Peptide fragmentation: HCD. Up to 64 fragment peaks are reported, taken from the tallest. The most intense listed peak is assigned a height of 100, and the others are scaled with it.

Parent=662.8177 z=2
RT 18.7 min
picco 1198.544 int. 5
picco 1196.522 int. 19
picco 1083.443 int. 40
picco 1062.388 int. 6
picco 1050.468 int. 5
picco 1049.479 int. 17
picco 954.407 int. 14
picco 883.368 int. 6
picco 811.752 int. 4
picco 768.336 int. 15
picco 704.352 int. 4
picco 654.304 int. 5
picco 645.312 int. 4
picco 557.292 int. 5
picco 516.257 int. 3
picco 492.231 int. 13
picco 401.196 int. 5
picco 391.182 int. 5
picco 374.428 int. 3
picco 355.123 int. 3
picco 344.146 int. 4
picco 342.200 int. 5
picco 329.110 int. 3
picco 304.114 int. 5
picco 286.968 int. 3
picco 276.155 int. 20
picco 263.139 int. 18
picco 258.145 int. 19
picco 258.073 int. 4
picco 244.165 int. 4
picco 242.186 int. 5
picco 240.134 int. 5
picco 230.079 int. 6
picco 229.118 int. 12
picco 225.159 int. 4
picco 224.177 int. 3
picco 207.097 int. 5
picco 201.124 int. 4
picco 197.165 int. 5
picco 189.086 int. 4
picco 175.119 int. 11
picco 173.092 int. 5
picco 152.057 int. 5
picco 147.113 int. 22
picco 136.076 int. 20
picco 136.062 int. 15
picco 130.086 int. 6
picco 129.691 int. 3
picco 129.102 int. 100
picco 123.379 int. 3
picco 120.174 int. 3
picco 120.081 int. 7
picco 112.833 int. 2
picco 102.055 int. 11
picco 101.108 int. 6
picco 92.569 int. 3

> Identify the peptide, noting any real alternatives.
KLEADFETDEK (99%)

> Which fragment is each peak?
- 147.113: y1
- 276.155: y2
- 391.182: y3
- 492.231: y4
- 768.336: y6
- 883.368: y7
- 954.407: y8
- 1083.443: y9
- 1196.522: y10
- 242.186: b2
- 557.292: b5
- 1049.479: b9
- 129.102: y1-H2O
- 130.086: y1-NH3
- 258.145: y2-H2O
- 224.177: b2-H2O
- 225.159: b2-NH3
- 101.108: a1
- 654.304: parent-NH3^2
- 102.055: imm E
- 120.081: imm F

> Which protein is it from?
Zinc finger FYVE domain-containing protein 16 (ZFYVE16, Q7Z3T8), residues 1415 to 1425.